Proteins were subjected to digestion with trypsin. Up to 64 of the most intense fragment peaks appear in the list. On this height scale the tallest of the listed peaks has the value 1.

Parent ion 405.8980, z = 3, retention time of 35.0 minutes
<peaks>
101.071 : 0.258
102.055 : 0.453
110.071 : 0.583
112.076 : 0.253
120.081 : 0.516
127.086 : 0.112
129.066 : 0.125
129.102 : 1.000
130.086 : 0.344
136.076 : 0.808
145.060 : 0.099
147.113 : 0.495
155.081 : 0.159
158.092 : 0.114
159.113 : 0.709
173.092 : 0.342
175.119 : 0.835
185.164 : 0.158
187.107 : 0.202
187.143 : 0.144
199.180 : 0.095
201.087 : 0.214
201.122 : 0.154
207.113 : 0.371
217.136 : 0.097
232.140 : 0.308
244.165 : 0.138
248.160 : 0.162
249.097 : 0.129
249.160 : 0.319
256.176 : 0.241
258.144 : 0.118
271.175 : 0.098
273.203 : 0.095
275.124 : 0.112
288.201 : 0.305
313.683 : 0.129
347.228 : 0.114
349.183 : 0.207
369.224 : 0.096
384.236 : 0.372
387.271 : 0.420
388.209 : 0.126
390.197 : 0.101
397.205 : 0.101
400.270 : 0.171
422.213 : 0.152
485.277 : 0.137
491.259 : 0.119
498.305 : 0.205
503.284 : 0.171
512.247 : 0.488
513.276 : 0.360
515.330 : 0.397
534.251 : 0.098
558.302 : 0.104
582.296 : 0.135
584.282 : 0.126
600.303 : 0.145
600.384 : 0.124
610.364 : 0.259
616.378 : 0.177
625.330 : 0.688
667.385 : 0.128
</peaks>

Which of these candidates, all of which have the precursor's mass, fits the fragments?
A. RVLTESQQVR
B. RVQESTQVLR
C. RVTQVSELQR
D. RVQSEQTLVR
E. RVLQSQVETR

Choice B, RVQESTQVLR.

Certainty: 99%
Annotation:
101.071: immonium Q
102.055: immonium E
120.081: b2-NH3^2
158.092: y1-NH3
175.119: y1
256.176: b2
271.175: y2-NH3
288.201: y2
384.236: b3
387.271: y3
498.305: y4-NH3
513.276: b4
515.330: y4
582.296: b5-H2O
600.303: b5
616.378: y5